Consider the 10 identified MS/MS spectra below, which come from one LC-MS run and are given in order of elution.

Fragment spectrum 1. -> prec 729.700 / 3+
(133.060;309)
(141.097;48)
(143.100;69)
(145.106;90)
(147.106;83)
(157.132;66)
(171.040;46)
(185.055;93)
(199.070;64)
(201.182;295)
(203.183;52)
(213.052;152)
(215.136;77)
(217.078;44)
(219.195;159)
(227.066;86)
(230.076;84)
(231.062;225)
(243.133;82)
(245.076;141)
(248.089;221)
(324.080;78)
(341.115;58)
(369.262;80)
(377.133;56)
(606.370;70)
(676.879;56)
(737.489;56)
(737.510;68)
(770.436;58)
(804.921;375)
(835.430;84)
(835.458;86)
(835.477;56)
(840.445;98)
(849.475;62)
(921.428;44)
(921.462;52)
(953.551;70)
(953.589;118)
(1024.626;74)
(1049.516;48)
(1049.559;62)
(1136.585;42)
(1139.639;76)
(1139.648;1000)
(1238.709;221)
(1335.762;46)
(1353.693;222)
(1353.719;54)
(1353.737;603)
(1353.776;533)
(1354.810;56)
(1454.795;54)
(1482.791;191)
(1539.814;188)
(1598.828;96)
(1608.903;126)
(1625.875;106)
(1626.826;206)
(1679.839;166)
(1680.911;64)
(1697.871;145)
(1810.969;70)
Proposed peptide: [+304.2054]-K[+304.2054]SEADVDEGSALEDN
Conf.: 0.99
Alternative assignments: none in contention
PTMs: an iTRAQ 8-plex tag on the N-terminus and an iTRAQ 8-plex tag on K1 | Chemical formula: C76[13C]14H147N23[15N]2O37 | Calculated monoisotopic mass: 2186.0800 Da | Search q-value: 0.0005 | Order taken from the database: S2-E3
Explained peaks: y1 +N (133.060); y2 +D (248.089); y3 +E (377.133); b1 +[+304.2054]-K[+304.2054] (737.510); b1^2 (369.262); b3 +SE (953.589); b4 +A (1024.626); b5 +D (1139.648); b6 +V (1238.709); b7 +D (1353.737); b8 +E (1482.791); b9 +G (1539.814); b9^2 (770.436); b10 +S (1626.826); b11 +A (1697.871); b12 +L (1810.969); y2-H2O (230.076); y2-NH3 (231.062); b7-H2O (1335.762); b10-H2O^2 (804.921); b11-H2O (1679.839); b11-NH3 (1680.911); b11-H2O^2 (840.445); a8 (1454.795); int. SE-H2O (199.070); int. LE-CO (215.136); int. SE (217.078); int. DE-H2O (227.066); int. LE (243.133); int. DE (245.076)

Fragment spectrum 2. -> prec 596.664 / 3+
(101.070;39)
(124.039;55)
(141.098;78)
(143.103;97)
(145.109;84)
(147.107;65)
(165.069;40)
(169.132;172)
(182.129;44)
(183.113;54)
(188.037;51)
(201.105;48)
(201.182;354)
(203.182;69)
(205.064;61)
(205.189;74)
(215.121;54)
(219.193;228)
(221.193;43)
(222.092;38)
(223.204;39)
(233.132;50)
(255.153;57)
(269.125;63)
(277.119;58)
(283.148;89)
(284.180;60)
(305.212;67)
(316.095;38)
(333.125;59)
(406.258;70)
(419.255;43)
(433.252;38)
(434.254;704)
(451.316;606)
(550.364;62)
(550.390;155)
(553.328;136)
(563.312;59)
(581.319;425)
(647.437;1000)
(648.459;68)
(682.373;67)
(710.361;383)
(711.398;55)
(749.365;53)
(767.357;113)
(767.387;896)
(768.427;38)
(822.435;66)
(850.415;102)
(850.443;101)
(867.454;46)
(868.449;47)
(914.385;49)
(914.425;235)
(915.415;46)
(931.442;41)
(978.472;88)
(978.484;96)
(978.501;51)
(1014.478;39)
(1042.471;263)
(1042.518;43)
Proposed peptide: [+304.2054]-EFEGM[+15.9949]QVPVK[+304.2054]
Conf.: 0.99
Alternative assignments: none in contention
PTMs: an iTRAQ 8-plex tag on the N-terminus, oxidation on M5 and an iTRAQ 8-plex tag on K10 | Chemical formula: C66[13C]14H130N18[15N]2O23S | Calculated monoisotopic mass: 1786.9749 Da | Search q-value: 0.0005 | Order taken from the database: none
Explained peaks: y1 +K[+304.2054] (451.316); y2 +V (550.390); y3 +P (647.437); b1 +[+304.2054]-E (434.254); b2 +F (581.319); b3 +E (710.361); b4 +G (767.387); b5 +M[+15.9949] (914.425); b6 +Q (1042.471); b2-H2O (563.312); b4-H2O (749.365); b5-CH4SO (850.415); b6-CH4SO (978.484); a1 (406.258); a2 (553.328); a3 (682.373); a6 (1014.478); int. GM[+15.9949] (205.064); int. FE (277.119); int. GM[+15.9949]Q (333.125); imm. Q (101.070); whole tag (305.212); b5 isotope (915.415)

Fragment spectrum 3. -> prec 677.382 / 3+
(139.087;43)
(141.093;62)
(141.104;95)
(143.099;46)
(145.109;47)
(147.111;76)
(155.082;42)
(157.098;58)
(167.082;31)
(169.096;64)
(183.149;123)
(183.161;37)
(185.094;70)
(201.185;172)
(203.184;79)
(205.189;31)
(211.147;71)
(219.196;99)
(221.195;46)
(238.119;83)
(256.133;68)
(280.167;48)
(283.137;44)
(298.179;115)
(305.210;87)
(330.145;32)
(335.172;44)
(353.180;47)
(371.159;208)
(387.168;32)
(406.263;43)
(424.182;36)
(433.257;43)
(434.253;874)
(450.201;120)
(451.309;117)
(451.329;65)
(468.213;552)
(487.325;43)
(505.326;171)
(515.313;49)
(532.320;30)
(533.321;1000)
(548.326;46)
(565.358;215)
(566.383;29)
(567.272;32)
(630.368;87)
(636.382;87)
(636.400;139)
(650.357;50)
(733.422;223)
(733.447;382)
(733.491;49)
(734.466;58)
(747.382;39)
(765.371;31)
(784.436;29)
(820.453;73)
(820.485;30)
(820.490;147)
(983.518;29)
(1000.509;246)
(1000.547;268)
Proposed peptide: [+304.2054]-EVPPGTDPLSPANK[+304.2054]
Conf.: 0.99
Alternative assignments: none in contention
PTMs: an iTRAQ 8-plex tag on the N-terminus and an iTRAQ 8-plex tag on K14 | Chemical formula: C76[13C]14H148N22[15N]2O28 | Calculated monoisotopic mass: 2029.1305 Da | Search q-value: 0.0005 | Order taken from the database: P4-G5, T6-D7, P8-L9
Explained peaks: y1 +K[+304.2054] (451.309); y2 +N (565.358); y3 +A (636.400); y4 +P (733.447); y5 +S (820.485); b1 +[+304.2054]-E (434.253); b2 +V (533.321); b3 +P (630.368); b5 +PG (784.436); b7 +TD (1000.509); y2-NH3 (548.326); b2-H2O (515.313); a1 (406.263); a2 (505.326); int. PA-CO (141.104); int. PG (155.082); int. SP-CO (157.098); int. SP-H2O (167.082); int. PA (169.096); int. PL-CO (183.149); int. SP (185.094); int. PL (211.147); int. PLS-H2O (280.167); int. PAN (283.137); int. PLS (298.179); int. PPGT (353.180); int. PGTD (371.159); int. PPGTD (468.213); whole tag (305.210)

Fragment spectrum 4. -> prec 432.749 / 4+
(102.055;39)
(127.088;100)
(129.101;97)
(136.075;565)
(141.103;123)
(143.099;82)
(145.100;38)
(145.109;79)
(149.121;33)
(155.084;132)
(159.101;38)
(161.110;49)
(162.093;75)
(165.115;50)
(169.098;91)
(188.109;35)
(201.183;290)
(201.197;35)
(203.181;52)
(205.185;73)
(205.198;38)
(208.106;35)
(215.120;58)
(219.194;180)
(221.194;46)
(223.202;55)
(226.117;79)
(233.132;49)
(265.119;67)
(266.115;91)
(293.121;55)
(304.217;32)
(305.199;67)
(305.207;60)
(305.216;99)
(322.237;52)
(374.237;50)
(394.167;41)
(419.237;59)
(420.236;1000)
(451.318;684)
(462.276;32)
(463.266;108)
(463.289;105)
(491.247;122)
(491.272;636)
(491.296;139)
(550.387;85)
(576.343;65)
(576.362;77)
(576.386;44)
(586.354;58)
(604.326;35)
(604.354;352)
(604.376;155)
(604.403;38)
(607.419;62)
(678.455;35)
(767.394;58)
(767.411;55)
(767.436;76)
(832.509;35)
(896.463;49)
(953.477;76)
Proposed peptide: [+304.2054]-DAIYEGPAGVK[+304.2054]
Conf.: 0.99
Alternative assignments: none in contention
PTMs: an iTRAQ 8-plex tag on the N-terminus and an iTRAQ 8-plex tag on K11 | Chemical formula: C64[13C]14H126N18[15N]2O23 | Calculated monoisotopic mass: 1726.9715 Da | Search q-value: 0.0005 | Order taken from the database: none
Explained peaks: y1 +K[+304.2054] (451.318); y2 +V (550.387); y3 +G (607.419); y3^2 (304.217); y4 +A (678.455); y6 +GP (832.509); b1 +[+304.2054]-D (420.236); b2 +A (491.272); b3 +I (604.354); b4 +Y (767.436); b5 +E (896.463); b6 +G (953.477); b3-H2O (586.354); a2 (463.289); a3 (576.362); int. GP-CO (127.088); int. PA-CO (141.103); int. GP (155.084); int. PA (169.098); int. GPA (226.117); imm. E (102.055); imm. Y (136.075); whole tag (305.216)

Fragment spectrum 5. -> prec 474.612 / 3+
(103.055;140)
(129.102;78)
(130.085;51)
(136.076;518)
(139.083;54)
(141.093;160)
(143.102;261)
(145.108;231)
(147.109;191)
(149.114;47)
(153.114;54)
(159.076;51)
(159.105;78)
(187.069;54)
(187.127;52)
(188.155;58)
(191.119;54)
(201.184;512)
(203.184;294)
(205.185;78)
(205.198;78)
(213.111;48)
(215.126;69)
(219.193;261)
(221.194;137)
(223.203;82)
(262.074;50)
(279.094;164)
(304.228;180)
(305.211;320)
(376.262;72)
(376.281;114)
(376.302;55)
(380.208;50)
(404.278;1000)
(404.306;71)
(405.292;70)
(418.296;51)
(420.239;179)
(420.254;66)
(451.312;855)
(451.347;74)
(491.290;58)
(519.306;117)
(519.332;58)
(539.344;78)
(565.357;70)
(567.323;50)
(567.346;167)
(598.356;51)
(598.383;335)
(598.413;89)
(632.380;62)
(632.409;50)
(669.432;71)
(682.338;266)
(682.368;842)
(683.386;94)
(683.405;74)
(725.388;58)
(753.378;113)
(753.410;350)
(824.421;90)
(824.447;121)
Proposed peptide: [+304.2054]-VYDAAFK[+304.2054]
Conf.: 0.99
Alternative assignments: none in contention
PTMs: an iTRAQ 8-plex tag on the N-terminus and an iTRAQ 8-plex tag on K7 | Chemical formula: C53[13C]14H104N14[15N]2O17 | Calculated monoisotopic mass: 1420.8176 Da | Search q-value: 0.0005 | Order taken from the database: none
Explained peaks: y1 +K[+304.2054] (451.312); y2 +F (598.383); y3 +A (669.432); b1 +[+304.2054]-V (404.278); b2 +Y (567.346); b3 +D (682.368); b4 +A (753.410); b5 +A (824.447); a1 (376.281); a2 (539.344); int. DA-CO (159.076); int. DA (187.069); int. YD (279.094); imm. Y (136.076); whole tag (305.211)

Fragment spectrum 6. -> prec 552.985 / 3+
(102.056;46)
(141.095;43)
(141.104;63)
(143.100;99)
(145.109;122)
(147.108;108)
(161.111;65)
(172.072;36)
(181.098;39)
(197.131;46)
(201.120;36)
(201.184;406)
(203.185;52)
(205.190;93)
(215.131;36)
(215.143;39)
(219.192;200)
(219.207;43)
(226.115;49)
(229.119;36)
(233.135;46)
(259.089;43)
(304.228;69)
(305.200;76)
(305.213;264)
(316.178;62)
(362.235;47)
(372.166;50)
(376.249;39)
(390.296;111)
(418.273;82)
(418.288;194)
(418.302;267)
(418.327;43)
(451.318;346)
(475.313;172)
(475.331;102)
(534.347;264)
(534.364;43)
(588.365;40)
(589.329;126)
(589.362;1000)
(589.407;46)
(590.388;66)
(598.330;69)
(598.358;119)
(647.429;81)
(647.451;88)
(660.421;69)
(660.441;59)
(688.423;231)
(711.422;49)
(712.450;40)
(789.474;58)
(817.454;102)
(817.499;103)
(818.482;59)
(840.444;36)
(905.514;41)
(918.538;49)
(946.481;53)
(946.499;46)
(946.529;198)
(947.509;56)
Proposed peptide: [+304.2054]-IGNVEELM[+15.9949]K[+304.2054]
Conf.: 0.99
Alternative assignments: none in contention
PTMs: an iTRAQ 8-plex tag on the N-terminus, oxidation on M8 and an iTRAQ 8-plex tag on K9 | Chemical formula: C58[13C]14H125N17[15N]2O22S | Calculated monoisotopic mass: 1655.9378 Da | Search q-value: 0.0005 | Order taken from the database: none
Explained peaks: y1 +K[+304.2054] (451.318); y2 +M[+15.9949] (598.358); y3 +L (711.422); b1 +[+304.2054]-I (418.302); b2 +G (475.313); b3 +N (589.362); b4 +V (688.423); b5 +E (817.454); b6 +E (946.529); y2-CH4SO (534.347); y5-CH4SO (905.514); a1 (390.296); a4 (660.441); a5 (789.474); imm. E (102.056); whole tag (305.213)

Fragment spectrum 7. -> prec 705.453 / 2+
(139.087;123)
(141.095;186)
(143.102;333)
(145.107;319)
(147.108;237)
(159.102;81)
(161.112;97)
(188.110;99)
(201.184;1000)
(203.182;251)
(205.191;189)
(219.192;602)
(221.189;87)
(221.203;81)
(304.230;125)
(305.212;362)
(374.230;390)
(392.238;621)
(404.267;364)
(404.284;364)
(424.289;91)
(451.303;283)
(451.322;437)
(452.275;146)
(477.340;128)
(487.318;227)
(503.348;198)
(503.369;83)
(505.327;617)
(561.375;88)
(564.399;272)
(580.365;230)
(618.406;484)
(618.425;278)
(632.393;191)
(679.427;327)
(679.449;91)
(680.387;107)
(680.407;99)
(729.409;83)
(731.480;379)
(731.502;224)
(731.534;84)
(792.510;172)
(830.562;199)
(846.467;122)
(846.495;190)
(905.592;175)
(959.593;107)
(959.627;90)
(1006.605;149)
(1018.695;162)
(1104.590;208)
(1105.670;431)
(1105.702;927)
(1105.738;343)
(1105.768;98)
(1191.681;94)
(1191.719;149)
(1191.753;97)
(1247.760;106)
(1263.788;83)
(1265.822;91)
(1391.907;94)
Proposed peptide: [+304.2054]-SIIIVEK[+304.2054]
Conf.: 0.90
Alternative assignments: none in contention
PTMs: an iTRAQ 8-plex tag on the N-terminus and an iTRAQ 8-plex tag on K7 | Chemical formula: C51[13C]14H116N14[15N]2O17 | Calculated monoisotopic mass: 1408.9115 Da | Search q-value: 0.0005 | Order taken from the database: none
Explained peaks: y1 +K[+304.2054] (451.322); y2 +E (580.365); y3 +V (679.427); y4 +I (792.510); y5 +I (905.592); y6 +I (1018.695); b1 +[+304.2054]-S (392.238); b2 +I (505.327); b3 +I (618.406); b4 +I (731.502); b5 +V (830.562); b6 +E (959.593); b2-H2O (487.318); a2 (477.340); whole tag (305.212)

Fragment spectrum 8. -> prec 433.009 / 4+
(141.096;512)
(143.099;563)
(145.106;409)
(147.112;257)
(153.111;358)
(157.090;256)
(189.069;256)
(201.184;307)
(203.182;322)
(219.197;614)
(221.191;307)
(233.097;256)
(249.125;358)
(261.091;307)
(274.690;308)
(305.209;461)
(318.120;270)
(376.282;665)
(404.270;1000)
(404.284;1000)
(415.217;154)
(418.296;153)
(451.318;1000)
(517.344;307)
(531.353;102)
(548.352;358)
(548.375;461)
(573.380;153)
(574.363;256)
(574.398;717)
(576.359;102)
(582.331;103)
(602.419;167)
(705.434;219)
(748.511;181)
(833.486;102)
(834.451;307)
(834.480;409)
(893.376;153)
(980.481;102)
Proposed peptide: [+304.2054]-VIGMEFISPK[+304.2054]
Conf.: 0.99
Alternative assignments: none in contention
PTMs: an iTRAQ 8-plex tag on the N-terminus and an iTRAQ 8-plex tag on K10 | Chemical formula: C66[13C]14H133N17[15N]2O20S | Calculated monoisotopic mass: 1728.0105 Da | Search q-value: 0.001 | Order taken from the database: I2-G3, I7-S8
Explained peaks: y1 +K[+304.2054] (451.318); y2 +P (548.375); y2^2 (274.690); y4 +IS (748.511); b1 +[+304.2054]-V (404.284); b3 +IG (574.398); b4 +M (705.434); b5 +E (834.480); y2-NH3 (531.353); a1 (376.282); int. GME (318.120)

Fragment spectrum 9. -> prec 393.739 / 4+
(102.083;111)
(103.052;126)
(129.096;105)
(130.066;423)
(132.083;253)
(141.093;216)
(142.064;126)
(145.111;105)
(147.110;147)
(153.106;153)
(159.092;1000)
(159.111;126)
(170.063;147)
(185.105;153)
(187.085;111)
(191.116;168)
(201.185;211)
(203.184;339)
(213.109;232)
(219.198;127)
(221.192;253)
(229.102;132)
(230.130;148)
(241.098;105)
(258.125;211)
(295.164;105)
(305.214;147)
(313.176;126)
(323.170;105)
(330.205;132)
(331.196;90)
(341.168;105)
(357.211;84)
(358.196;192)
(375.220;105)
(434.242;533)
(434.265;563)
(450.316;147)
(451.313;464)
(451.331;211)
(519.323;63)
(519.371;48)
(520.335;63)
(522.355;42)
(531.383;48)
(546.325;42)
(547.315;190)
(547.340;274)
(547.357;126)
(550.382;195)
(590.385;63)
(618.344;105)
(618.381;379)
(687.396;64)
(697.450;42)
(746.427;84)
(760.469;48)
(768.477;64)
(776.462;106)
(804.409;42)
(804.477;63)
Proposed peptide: [+304.2054]-ELAWAFVK[+304.2054]
Conf.: 0.99
Alternative assignments: none in contention
PTMs: an iTRAQ 8-plex tag on the N-terminus and an iTRAQ 8-plex tag on K8 | Chemical formula: C62[13C]14H118N16[15N]2O17 | Calculated monoisotopic mass: 1570.9333 Da | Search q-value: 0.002 | Order taken from the database: none
Explained peaks: y1 +K[+304.2054] (451.313); y2 +V (550.382); y3 +F (697.450); y4 +A (768.477); b1 +[+304.2054]-E (434.265); b2 +L (547.340); b3 +A (618.381); b4 +W (804.477); a3 (590.385); a4 (776.462); imm. W (159.092); whole tag (305.214)

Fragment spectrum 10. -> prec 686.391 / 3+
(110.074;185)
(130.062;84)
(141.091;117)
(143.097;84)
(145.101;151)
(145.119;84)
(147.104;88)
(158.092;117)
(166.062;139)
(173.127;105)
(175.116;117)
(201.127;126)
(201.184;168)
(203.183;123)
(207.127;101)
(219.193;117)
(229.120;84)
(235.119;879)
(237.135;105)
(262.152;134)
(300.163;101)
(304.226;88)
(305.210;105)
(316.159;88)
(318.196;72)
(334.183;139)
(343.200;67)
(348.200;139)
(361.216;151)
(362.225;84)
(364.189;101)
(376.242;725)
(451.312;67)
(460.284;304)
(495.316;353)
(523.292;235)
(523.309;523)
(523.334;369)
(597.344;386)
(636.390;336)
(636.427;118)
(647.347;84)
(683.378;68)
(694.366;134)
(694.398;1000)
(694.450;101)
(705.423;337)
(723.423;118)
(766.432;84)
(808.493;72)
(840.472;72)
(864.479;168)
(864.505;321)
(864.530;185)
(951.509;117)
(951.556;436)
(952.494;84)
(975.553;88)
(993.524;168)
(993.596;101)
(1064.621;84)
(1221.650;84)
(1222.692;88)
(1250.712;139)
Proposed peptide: [+304.2054]-AFISLDLEGLPHVVSR
Conf.: 0.99
Alternative assignments: none in contention
PTMs: an iTRAQ 8-plex tag on the N-terminus | Chemical formula: C87[13C]7H153N24[15N]O26 | Calculated monoisotopic mass: 2056.1624 Da | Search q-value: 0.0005 | Order taken from the database: none
Explained peaks: y1 +R (175.116); y2 +S (262.152); y3 +V (361.216); y4 +V (460.284); y5 +H (597.344); y6 +P (694.398); y8 +GL (864.505); y9 +E (993.524); y11 +DL (1221.650); b1 +[+304.2054]-A (376.242); b2 +F (523.309); b3 +I (636.390); b4 +S (723.423); b6 +LD (951.556); b7 +L (1064.621); b9 +EG (1250.712); y1-NH3 (158.092); y3-H2O (343.200); y9-H2O (975.553); b4-H2O (705.423); a2 (495.316); a9 (1222.692); int. PH-CO (207.127); int. LD (229.120); int. PH (235.119); int. HV (237.135); int. PHV (334.183); int. LPH (348.200); imm. H (110.074); whole tag (305.210)

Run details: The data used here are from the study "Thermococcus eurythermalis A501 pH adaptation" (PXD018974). The sample originates from Thermococcus eurythermalis. The proteome of the piezophilic hyperthermophilic archaeon Thermococcus eurythermalis A501 was profiled to study cross-stress adaptation. This dataset covers pH adaptation: cells grown at low pH (pH 4) or high pH (pH 9), compared with optimal conditions (85°C, pH 7, 2.3% NaCl), with four replicate cultures per condition quantified by 8-plex iTRAQ. Cells lysed in urea/thiourea/CHAPS buffer, reduced, alkylated and acetone-precipitated; trypsin digest; 8-plex iTRAQ labelling; SCX fractionation into 20 fractions; nano-LC C18 reversed-phase, TripleTOF 5600, IDA positive mode. Sample details: strain: A501; material: cells; medium: Thermococcales rich medium; time: mid-exponential phase; mixed conditions: pH 4, pH 7 (control), pH 9; genome: CP008887-CP008888. Protease: trypsin. Instrument of acquisition: TripleTOF 5600.